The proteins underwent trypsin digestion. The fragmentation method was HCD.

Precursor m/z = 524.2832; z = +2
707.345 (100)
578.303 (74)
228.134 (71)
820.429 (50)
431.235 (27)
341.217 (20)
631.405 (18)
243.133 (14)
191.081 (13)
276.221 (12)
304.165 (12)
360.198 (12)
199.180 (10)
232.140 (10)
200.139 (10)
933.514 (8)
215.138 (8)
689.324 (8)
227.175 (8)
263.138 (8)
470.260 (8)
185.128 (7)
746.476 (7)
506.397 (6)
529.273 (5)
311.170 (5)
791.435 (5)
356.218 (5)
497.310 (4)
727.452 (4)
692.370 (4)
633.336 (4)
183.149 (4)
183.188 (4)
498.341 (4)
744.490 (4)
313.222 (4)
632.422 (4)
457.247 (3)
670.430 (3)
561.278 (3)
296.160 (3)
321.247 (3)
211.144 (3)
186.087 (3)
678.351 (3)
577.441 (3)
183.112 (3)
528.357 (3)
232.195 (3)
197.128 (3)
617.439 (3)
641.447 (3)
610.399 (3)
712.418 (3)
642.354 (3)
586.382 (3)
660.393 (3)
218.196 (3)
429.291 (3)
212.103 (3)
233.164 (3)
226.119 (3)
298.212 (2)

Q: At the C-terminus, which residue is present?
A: R (arginine).

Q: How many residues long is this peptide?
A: The peptide is 9 residues long.

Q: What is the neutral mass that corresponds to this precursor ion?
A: First m/z − 1.00728, then × 2: 1046.552 Da.

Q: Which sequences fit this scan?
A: [Carbamyl]-ALLEFAQGR [99%]

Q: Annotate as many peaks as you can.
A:
- y6, 707.345
- y5, 578.303
- b2, 228.134
- y7, 820.429
- y4, 431.235
- b3, 341.217
- internal LE, 243.133
- y3, 360.198
- internal LL-CO, 199.180
- y2, 232.140
- a2, 200.139
- y8, 933.514
- internal LE-CO, 215.138
- internal LL, 227.175
- b4, 470.260
- internal LLE, 356.218
- a3, 313.222
- y5-NH3, 561.278
- internal QG, 186.087

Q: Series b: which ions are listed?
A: b2, b3 and b4.

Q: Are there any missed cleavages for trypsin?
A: No missed cleavages.